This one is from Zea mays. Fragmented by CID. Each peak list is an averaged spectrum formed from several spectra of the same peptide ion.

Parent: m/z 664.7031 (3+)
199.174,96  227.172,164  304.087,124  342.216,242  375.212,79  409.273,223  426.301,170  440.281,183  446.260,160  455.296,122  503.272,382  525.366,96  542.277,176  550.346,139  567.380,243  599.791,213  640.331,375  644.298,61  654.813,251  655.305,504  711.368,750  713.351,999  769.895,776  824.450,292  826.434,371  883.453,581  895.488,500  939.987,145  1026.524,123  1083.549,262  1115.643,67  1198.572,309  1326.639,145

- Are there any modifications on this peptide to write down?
  No reportable modification.

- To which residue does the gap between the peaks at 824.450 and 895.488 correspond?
  That is a gap of 71.038, so it matches alanine (A) (residue mass 71.037).

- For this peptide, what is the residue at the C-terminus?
  It is lysine (K).

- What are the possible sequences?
  ILNLLVQDGMAIAHGAIDK
Reliability: 99%

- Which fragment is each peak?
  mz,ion
446.26,y4
503.27,y5
640.33,y6
711.37,y7
824.45,y8
895.49,y9
1026.52,y10
1083.55,y11
542.28,y11++
1198.57,y12
599.79,y12++
1326.64,y13
713.35,y14++
769.90,y15++
826.43,y16++
883.45,y17++
939.99,y18++
227.17,b2
567.38,b5
654.81,y13-H2O++
655.31,y13-NH3++
550.35,b5-NH3
199.17,a2
304.09,int. DGM
440.28,int. NLLV

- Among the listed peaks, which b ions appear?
  b2 and b5.